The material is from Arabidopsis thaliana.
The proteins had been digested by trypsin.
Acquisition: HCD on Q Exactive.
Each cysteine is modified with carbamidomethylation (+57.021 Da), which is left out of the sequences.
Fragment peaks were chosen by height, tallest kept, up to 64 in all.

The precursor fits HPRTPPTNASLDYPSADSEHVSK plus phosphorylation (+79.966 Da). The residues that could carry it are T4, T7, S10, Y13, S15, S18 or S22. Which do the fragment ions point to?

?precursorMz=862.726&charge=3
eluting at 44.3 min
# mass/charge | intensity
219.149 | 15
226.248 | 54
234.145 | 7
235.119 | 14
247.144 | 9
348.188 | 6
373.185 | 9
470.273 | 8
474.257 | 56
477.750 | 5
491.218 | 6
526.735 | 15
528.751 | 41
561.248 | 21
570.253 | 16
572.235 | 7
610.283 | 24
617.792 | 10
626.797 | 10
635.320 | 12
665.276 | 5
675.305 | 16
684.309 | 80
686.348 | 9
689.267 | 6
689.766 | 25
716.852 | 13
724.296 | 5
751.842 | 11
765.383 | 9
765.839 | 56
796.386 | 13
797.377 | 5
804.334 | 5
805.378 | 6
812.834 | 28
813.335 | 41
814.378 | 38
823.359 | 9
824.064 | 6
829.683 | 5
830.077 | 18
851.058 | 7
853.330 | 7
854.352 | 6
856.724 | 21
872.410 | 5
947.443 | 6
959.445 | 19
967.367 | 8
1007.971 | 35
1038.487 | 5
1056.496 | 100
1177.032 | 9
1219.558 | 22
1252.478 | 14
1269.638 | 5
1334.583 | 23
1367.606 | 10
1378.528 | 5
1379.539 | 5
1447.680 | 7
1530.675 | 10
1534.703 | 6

T4 is the modified position, so the peptide reads HPRT(ph)PPTNASLDYPSADSEHVSK. The ion evidence from b4 at 572.235 and y19²⁺ at 1007.971 matches a modified T4 and not a modification on T7. b9²⁺ at 526.735, b4 at 572.235 and y19²⁺ at 1007.971 will fit T4 but will not fit S10. Ion evidence (y11²⁺ at 610.283, b12²⁺ at 684.309 and y19²⁺ at 1007.971) fits T4, not Y13.

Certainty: 99%
Interpreted peaks: 234.15: y2, 470.27: y4, 686.35: y6, 872.41: y8, 959.45: y9, 1056.50: y10, 528.75: y10²⁺, 1219.56: y11, 610.28: y11²⁺, 1334.58: y12, 1447.68: y13, 1534.70: y14, 1007.97: y19²⁺, 235.12: b2, 572.24: b4, 491.22: b8²⁺, 526.74: b9²⁺, 570.25: b10²⁺, 626.80: b11²⁺, 1367.61: b12, 684.31: b12²⁺, 1530.68: b13, 765.84: b13²⁺, 1038.49: y10-H2O, 474.26: b4-H3PO4, 477.75: b9-H3PO4²⁺, 561.25: b10-H2O²⁺, 617.79: b11-H2O²⁺, 1269.64: b12-H3PO4, 635.32: b12-H3PO4²⁺, 675.31: b12-H2O²⁺, 716.85: b13-H3PO4²⁺, 765.38: b14-H3PO4²⁺, 856.72: precursor-H2O³⁺